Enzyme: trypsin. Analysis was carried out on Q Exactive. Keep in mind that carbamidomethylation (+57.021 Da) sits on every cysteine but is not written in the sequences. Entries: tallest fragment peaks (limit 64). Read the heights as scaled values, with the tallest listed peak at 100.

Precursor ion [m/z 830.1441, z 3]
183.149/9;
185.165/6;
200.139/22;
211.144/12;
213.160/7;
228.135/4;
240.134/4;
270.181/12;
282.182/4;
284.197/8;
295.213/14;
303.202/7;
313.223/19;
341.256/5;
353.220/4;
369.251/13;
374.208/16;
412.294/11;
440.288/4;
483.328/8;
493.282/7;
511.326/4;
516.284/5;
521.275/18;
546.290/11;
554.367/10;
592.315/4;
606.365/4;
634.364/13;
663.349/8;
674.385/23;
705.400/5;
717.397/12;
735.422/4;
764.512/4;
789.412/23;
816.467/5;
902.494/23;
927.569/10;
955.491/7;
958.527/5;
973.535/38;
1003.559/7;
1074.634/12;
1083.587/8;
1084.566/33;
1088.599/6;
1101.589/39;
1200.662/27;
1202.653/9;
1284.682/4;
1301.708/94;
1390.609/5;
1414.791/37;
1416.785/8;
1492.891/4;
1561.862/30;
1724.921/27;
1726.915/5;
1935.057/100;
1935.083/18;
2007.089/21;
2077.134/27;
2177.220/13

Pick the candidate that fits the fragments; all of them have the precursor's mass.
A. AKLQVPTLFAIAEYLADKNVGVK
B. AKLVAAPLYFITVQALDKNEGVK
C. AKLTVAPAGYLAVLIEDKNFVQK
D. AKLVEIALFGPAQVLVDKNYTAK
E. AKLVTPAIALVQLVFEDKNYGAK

Choice B, AKLVAAPLYFITVQALDKNEGVK. Ion types: b and y; matched: 4 for A, 24 for B, 3 for C, 5 for D and 5 for E.

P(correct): 0.99
Peak labels: {"1935.057": "y17", "1301.708": "y12", "1101.589": "y10", "973.535": "y9", "1414.791": "y13", "1084.566": "y10-NH3", "1561.862": "y14", "2077.134": "y19", "1200.662": "y11", "1724.921": "y15", "674.385": "y6", "902.494": "y8", "789.412": "y7", "200.139": "b2", "313.223": "b3", "521.275": "internal-PLYF", "374.208": "internal-PLY", "295.213": "b3-H2O", "634.364": "internal-PLYFI", "211.144": "internal-PL", "1074.634": "b10", "412.294": "b4", "546.290": "y5", "554.367": "b6", "927.569": "b9", "183.149": "internal-PL-CO", "284.197": "internal-LVA", "483.328": "b5", "1083.587": "y10-H2O", "213.160": "internal-LV", "303.202": "y3", "1003.559": "y18^2+", "1088.599": "y20^2+", "185.165": "internal-LV-CO", "341.256": "internal-KLV", "764.512": "b8", "353.220": "internal-AAPL", "1284.682": "y12-NH3", "282.182": "internal-APL", "240.134": "internal-AAP", "592.315": "y11-NH3^2+", "228.135": "internal-VQ"}